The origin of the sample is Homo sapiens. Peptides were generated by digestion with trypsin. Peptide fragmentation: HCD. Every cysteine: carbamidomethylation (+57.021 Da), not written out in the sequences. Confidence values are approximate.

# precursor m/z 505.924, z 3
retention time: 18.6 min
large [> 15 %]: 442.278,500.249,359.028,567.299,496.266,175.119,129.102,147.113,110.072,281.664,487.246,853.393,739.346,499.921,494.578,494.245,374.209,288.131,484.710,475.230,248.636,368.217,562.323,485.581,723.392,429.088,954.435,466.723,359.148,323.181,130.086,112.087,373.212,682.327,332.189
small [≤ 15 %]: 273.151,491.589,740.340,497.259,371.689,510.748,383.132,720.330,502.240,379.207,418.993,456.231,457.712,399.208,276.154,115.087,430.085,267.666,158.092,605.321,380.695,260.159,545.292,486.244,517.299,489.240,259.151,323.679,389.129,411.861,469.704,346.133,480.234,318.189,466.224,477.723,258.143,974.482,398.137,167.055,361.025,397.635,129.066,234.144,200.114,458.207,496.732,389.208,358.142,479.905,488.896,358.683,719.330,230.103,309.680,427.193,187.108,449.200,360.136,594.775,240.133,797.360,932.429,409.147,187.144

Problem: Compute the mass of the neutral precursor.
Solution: The expression (m/z − 1.00728) × 3 evaluates to 1514.750 Da.

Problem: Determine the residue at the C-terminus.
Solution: The residue is arginine (R).

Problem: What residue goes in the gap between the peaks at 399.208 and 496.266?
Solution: The gap comes to 97.058. The residue that fits is proline (P), residue mass 97.053.

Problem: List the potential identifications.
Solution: {"[+43.0058]-RKPHTNGDAPSHR": "very high, 99%"}

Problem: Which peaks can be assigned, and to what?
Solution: prec-NH3+++ (500.249), y5 (567.299), y4 (496.266), y1 (175.119), immonium H (110.072), b4++ (281.664), y8 (853.393), y7 (739.346), prec-H2O+++ (499.921), b8++ (475.230), y4++ (248.636), b4 (562.323), y9 (954.435), b8-NH3++ (466.723), b5-H2O++ (323.181), immonium R-NH3 (112.087), y6 (682.327), b5++ (332.189), b4-NH3++ (273.151), b9++ (510.748), b9-NH3++ (502.240), y3 (399.208), y1-NH3 (158.092), b6-NH3++ (380.695), b4-NH3 (545.292), b5-NH3++ (323.679), b8-H2O++ (466.224), y9++ (477.723), b1 (200.114), b6++ (389.208), y8++ (427.193), y11++ (594.775), b8-NH3 (932.429)

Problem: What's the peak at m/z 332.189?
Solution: The peak at m/z 332.189 is b5++: the first 5 residues (RKPHT), charge 2+.

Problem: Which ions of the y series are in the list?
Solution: y1, y3, y4, y5, y6, y7, y8, y9 and y11.